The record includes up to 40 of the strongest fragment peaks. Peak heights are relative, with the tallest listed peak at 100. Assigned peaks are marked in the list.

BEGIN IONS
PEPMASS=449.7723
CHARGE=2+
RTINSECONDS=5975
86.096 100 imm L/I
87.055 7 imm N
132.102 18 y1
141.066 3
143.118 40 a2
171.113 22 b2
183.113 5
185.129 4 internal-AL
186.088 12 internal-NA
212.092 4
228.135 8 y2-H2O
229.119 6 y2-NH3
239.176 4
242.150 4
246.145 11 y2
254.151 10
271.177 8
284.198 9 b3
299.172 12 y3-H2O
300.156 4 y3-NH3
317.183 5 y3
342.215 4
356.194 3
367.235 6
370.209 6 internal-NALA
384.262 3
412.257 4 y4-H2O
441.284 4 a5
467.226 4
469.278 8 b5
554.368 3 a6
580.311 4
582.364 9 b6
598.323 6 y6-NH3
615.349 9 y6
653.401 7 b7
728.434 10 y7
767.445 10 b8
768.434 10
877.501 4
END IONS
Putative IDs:
#1 AVINALANI 0.85
#2 GLLGGALANL 0.05
Different peptides fit this precursor.
Formula: C40H71N11O12; Theoretical neutral mass: 897.5284 Da; Mass error: +1.9 ppm; Explained intensity: 81%

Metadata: In terms of species, the sample is from Homo sapiens. Enzyme field: none; sample not digested. The fragmentation method was HCD, and the measurements were made on Orbitrap Fusion.